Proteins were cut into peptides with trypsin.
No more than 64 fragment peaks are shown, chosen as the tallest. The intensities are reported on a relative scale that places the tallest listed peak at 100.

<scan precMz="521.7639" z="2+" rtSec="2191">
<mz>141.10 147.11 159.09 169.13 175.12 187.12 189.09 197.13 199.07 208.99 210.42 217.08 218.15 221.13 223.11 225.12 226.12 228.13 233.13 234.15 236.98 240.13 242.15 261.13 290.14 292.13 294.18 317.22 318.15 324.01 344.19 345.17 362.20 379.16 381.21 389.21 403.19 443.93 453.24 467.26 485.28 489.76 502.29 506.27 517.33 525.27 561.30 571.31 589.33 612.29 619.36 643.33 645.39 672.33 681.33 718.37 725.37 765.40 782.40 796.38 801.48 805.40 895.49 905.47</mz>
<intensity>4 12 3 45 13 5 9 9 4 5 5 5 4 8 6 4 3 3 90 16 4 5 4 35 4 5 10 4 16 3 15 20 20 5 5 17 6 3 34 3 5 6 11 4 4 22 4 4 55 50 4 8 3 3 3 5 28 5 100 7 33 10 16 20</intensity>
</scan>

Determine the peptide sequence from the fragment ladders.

Taking the precursor at m/z 521.7639 with its charge of 2+, we get a neutral mass of 1041.513 Da.

y ladder as read from the C-terminus, with water plus a proton (19.018) as the base:
y1 147.11: +128.09 = K
y3 362.20: +215.09 = possibly N + T, or Q + S (order not shown)
y4 525.27: +163.07 = Y
y5 612.29: +87.02 = S
y6 725.37: +113.08 = L/I
y7 782.40: +57.03 = G
y8 895.49: +113.09 = L/I
Difference between MH+ and the last y ion: 147.03 = M(+15.99)

With a proton (1.007) as the starting point, the b ladder from the N-terminus reads:
b2 261.13: +260.12 = possibly L/I + M(+15.99), or P + Y (order not shown)
b3 318.15: +57.02 = G
b ion 681.33: +363.18 = a stretch that the mass alone does not identify
Spacing between the final b ion and MH+ minus water: 343.18 = a stretch that the mass alone does not identify

From these steps alone: M(ox)LGLSY{215.09}K. Leu and Ile weigh the same, so both are written L.

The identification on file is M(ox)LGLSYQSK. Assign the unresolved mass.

The gap of 215.09 is QS, calculated 215.091.
Total: 1041.516 Da calculated, 1041.513 Da from the precursor.

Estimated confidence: 99%
Identified fragments:
ion	m/z
y1	147.11
b2-CH4SO	197.13
a2	233.13
b2	261.13
int(YQ)	292.13
b3	318.15
y3-H2O	344.19
y3-NH3	345.17
y3	362.20
int(SYQ)	379.16
parent-CH4SO++	489.76
y4	525.27
y5	612.29
b6	681.33
y6	725.37
y7	782.40
y8	895.49